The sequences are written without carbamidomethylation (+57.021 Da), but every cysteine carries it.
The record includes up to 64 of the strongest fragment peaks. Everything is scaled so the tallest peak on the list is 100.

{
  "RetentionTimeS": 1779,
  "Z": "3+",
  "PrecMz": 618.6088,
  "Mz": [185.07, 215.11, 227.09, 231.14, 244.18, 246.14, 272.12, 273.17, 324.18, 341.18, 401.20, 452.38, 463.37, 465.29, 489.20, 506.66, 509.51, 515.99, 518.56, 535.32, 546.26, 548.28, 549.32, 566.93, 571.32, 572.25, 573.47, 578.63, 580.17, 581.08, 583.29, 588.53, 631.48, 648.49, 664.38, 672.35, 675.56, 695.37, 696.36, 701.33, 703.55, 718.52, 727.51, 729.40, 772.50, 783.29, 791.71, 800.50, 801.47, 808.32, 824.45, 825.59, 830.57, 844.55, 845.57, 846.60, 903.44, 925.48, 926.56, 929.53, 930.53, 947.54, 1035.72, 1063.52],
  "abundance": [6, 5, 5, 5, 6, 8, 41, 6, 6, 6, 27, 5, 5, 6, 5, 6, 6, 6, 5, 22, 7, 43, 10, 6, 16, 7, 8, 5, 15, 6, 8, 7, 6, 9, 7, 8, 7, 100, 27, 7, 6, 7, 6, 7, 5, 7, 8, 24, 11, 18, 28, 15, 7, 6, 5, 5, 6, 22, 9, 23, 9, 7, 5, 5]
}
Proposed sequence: VSHQGYGAETEFM(ox)EPR
Chance of being right: 0.99
Mods: oxidation on M13
Precursor mass error: -0.2 ppm
Share of listed intensity explained: 56%
Backbone bonds with an ion: 11 of 15
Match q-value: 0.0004
Observed mass: 1852.805 Da
Order not shown by the fragments: V1-H3, G5-Y6, P15-R16
Assigned peaks: 272.12 is y2+ | 548.28 is y4+ | 695.37 is y5+ | 824.45 is y6+ | 925.48 is y7+ | 324.18 is b3+ | 452.38 is b4+ | 672.35 is b6+ | 729.40 is b7+ | 800.50 is b8+ | 929.53 is b9+ | 465.29 is b9++ | 727.51 is b13++ | 571.32 is b11-H2O++ | 549.32 is y4+ 13C | 696.36 is y5+ 13C | 801.47 is b8+ 13C | 825.59 is y6+ 13C | 926.56 is y7+ 13C | 930.53 is b9+ 13C

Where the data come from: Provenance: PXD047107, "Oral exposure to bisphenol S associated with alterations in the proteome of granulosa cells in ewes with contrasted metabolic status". Sample source (organism): Ovis aries. Protein digestion was performed with trypsin. Source instrument: LTQ Orbitrap Velos. MS2 resolution: low (0.5 m/z tolerance).